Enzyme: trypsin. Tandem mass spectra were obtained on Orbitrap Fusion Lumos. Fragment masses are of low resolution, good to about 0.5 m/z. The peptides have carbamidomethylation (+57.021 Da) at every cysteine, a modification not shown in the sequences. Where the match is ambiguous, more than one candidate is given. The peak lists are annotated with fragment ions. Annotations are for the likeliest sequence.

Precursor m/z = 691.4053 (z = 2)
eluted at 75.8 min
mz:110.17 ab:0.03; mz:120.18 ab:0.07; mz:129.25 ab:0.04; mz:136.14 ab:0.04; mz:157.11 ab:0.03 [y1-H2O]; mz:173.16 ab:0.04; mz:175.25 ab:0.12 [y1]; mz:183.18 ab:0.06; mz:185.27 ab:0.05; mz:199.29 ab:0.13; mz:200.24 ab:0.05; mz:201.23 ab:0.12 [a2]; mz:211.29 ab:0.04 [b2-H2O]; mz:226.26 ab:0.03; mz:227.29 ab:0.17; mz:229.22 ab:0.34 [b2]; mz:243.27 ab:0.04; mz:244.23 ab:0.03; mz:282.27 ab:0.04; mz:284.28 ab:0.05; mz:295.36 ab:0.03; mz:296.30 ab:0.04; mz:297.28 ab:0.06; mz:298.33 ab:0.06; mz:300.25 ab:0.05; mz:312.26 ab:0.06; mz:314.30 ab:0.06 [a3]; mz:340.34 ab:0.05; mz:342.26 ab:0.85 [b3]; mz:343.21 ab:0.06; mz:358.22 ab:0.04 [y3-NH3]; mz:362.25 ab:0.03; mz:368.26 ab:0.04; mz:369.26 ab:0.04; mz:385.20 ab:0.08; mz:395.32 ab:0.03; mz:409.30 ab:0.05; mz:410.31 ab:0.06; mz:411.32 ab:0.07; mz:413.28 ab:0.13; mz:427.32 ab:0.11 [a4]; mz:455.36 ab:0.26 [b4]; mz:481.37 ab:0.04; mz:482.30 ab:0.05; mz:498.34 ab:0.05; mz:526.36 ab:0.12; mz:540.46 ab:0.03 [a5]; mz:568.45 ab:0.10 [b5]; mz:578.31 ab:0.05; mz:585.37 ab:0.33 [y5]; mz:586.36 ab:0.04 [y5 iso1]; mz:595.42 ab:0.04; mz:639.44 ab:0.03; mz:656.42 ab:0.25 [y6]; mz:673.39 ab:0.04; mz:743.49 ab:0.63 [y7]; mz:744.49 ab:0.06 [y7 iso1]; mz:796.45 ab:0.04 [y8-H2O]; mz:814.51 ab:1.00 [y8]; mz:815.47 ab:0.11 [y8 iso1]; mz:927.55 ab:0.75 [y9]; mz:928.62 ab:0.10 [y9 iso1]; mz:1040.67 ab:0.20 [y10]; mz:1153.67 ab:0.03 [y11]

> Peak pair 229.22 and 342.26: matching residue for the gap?
The step is 113.04; leucine or isoleucine (L/I) has residue mass 113.08 and matches it.

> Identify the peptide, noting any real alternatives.
IDLLLASAPLAER [near certain, 99%]